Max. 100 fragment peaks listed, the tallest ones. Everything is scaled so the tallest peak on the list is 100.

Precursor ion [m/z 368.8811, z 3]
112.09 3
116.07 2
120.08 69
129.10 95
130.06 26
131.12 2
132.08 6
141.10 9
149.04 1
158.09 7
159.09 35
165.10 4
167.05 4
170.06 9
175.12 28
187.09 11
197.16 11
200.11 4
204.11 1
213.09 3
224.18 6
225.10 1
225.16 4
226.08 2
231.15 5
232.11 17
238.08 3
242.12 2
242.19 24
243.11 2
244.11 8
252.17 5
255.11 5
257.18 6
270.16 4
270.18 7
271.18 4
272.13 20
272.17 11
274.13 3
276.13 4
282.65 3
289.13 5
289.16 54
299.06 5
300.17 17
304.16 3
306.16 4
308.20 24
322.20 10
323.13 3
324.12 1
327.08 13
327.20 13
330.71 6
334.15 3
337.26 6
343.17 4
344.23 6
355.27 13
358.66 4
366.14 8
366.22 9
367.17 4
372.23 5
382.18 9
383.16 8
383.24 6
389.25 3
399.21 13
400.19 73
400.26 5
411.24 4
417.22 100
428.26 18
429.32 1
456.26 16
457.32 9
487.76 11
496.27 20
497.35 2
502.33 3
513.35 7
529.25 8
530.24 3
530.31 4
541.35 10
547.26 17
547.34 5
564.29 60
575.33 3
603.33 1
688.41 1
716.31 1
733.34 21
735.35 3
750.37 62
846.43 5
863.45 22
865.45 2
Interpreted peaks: y1 175.12, y2 289.16, y3 417.22, y4 564.29, y4 2+ 282.65, y5 750.37, y6 863.45, y7 2+ 496.27, b2 242.19, b3 355.27, b4 541.35, b4 2+ 271.18, b5 688.41, y1-NH3 158.09, y2-NH3 272.13, y3-H2O 399.21, y3-NH3 400.19, y4-NH3 547.26, y4-NH3 2+ 274.13, y5-NH3 733.34, y5-NH3 2+ 367.17, y6-NH3 846.43, y7-NH3 2+ 487.76, b2-H2O 224.18, b2-NH3 225.16, b3-H2O 337.26, a4 513.35, int. QN 243.11, int. IW-CO 272.17, int. FQ 276.13, int. IW 300.17, int. WF-CO 306.16, int. WF 334.15, int. KIW 428.26, imm(R-NH3) 112.09, imm(F) 120.08, imm(W) 159.09
Candidate peptides: {"IKIWFQNR": "firm, 99%"}
Molecular formula: C53H81N15O11 | Calculated mass: 1103.6240 Da | Error: -2.3 ppm | Share of listed intensity explained: 62% | Bonds covered: 7 of 7 | Order not shown by the fragments: none

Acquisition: Species sampled: Homo sapiens. Fragmentation was done with HCD.